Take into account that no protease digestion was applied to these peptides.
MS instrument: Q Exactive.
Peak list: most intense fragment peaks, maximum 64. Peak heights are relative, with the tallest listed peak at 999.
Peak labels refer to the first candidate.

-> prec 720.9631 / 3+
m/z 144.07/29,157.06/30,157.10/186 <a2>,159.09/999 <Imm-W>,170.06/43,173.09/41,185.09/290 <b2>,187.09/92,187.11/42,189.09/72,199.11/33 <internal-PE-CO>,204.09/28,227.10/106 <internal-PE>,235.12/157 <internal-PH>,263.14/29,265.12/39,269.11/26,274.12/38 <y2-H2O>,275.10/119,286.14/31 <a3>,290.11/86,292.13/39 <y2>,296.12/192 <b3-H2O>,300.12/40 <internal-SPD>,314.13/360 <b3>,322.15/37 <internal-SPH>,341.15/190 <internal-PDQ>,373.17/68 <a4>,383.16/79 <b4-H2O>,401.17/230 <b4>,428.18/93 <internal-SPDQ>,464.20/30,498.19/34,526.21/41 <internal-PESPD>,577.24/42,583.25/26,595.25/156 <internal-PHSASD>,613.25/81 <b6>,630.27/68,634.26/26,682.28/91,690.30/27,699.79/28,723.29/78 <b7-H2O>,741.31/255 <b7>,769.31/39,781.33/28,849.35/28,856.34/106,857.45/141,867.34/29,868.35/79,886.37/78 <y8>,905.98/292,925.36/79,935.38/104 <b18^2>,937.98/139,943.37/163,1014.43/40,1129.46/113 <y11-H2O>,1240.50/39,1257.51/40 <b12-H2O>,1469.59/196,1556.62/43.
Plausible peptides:
1. SPESPDQWSSSSPHSASDWS (90%)
Modifications: none; Monoisotopic mass: 2159.8668 Da; Precursor error: +0.3 ppm; Bond coverage: 7 of 19; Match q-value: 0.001; From protein: Neurogenic locus notch homolog protein 2 (Notch2, O35516); Precursor neutral mass: 2159.867 Da; Residues whose order the peaks leave open: S1-P2, P5-D6, W8-S12, P13-D18, W19-S20